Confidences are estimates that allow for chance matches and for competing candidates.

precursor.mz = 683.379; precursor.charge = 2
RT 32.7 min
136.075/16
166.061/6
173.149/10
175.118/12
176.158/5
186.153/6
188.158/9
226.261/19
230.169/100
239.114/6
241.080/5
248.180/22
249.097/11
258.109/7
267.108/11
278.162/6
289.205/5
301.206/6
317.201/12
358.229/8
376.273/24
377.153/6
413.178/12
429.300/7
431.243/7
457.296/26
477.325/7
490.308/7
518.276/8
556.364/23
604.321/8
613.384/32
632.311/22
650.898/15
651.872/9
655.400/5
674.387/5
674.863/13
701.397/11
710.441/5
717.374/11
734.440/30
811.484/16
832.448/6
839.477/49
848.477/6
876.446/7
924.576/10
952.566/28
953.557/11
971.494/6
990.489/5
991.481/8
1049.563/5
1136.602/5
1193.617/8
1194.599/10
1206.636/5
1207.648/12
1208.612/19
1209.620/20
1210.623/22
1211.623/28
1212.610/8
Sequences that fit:
  [+229.1629]-SNSNPFNK[+229.1629] | 99%
Formula: C54[13C]8H98N14[15N]2O18
Matched intensity: 30%
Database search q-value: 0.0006
From protein: Chromodomain-helicase-DNA-binding protein 2 (CHD2, O14647)
Location: 958-965
Species: Homo sapiens
Neutral mass: 1364.743 Da
Residues the ladder does not order: P5-F6
Matched peaks: y1 (376.273), y4 (734.440), y5 (848.477), y7 (1049.563), b1 (317.201), b2 (431.243), b3 (518.276), b4 (632.311), b6 (876.446), b7 (990.489), a1 (289.205), a4 (604.321), parent-H2O++ (674.387), parent-NH3++ (674.863), cleaved tag (230.169)

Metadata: Material from Homo sapiens was analysed. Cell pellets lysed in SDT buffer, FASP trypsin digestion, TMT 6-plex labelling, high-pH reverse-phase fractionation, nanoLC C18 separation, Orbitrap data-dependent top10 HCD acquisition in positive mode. Conditions of this sample: strain: SaOS-2; material: osteosarcoma cells; tmt mix: MST4 overexpression and empty vector control, three replicates each. Proteins were cut into peptides with trypsin. Precursors were fragmented using HCD; instrument: Orbitrap Fusion.